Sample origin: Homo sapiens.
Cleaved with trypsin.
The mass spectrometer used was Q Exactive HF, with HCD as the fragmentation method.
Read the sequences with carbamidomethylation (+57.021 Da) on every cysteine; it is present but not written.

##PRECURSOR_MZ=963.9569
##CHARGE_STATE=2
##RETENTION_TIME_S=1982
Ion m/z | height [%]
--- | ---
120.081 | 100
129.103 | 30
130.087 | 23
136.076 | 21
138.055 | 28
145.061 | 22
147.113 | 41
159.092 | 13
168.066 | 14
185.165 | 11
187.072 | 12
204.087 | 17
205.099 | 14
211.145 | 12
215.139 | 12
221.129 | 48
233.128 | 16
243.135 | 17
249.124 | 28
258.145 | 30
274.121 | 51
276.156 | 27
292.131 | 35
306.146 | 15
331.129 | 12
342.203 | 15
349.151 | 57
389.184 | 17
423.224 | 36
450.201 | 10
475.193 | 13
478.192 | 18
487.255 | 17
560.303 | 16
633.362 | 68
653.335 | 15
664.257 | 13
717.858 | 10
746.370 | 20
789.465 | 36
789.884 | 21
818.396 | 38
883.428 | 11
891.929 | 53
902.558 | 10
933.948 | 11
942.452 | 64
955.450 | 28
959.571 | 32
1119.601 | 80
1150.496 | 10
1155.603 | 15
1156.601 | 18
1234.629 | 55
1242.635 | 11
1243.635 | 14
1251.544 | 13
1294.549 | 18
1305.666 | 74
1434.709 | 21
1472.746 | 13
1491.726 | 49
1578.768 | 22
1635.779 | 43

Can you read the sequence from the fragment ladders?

With a charge of 2+, the precursor at m/z 963.9569 amounts to 1925.899 Da as a neutral molecule.

With water plus a proton (19.018) as the starting point, the y ladder from the C-terminus reads:
y1 147.113: +128.095 = K
y2 276.156: +129.043 = E
y3 423.224: +147.068 = F
y5 633.362: +210.138 = possibly L/I + P
y6 789.465: +156.103 = R
y8 959.571: +170.106 = possibly A + V, or G + L/I
y9 1119.601: +160.030 = C(+57.02)
y10 1234.629: +115.028 = D
y11 1305.666: +71.037 = A
y12 1434.709: +129.043 = E
y13 1491.726: +57.017 = G
y14 1578.768: +87.042 = S
y15 1635.779: +57.011 = G
What remains between the final y ion and the whole peptide (MH+)? 291.13 = possibly Q + Y

With a proton (1.007) as the starting point, the b ladder from the N-terminus reads:
b ion 145.061: +144.054 = possibly G + S
b ion 292.131: +147.070 = F
b ion 349.151: +57.020 = G
b ion 1294.549: +945.398 = a gap of unknown composition

Together the steps give <144.054>FGSGEADC<170.106>R<210.138>FEK, with each open stretch written as its mass.

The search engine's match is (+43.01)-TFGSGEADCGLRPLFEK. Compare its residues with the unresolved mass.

The gap of 144.054 is (+43.01)-T, calculated 144.053.
The gap of 170.106 is GL, calculated 170.106.
The gap of 210.138 is PL, calculated 210.137.
Peptide mass: 1925.894 Da (calculated).

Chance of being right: 90%
Peak identities:
* 120.081 = immonium F
* 129.103 = y1-H2O+
* 130.087 = y1-NH3+
* 145.061 = b1+
* 147.113 = y1+
* 187.072 = internal GE
* 205.099 = internal FG
* 211.145 = internal PL
* 258.145 = y2-H2O+
* 274.121 = b2-H2O+
* 276.156 = y2+
* 292.131 = b2+
* 349.151 = b3+
* 423.224 = y3+
* 475.193 = b5-H2O+
* 487.255 = internal PLFE
* 560.303 = y9++
* 633.362 = y5+
* 653.335 = y11++
* 717.858 = y12++
* 746.370 = y13++
* 789.465 = y6+
* 789.884 = y14++
* 818.396 = y15++
* 891.929 = y16++
* 955.450 = precursor-NH3++
* 959.571 = y8+
* 1119.601 = y9+
* 1234.629 = y10+
* 1294.549 = b12+
* 1305.666 = y11+
* 1434.709 = y12+
* 1491.726 = y13+
* 1578.768 = y14+
* 1635.779 = y15+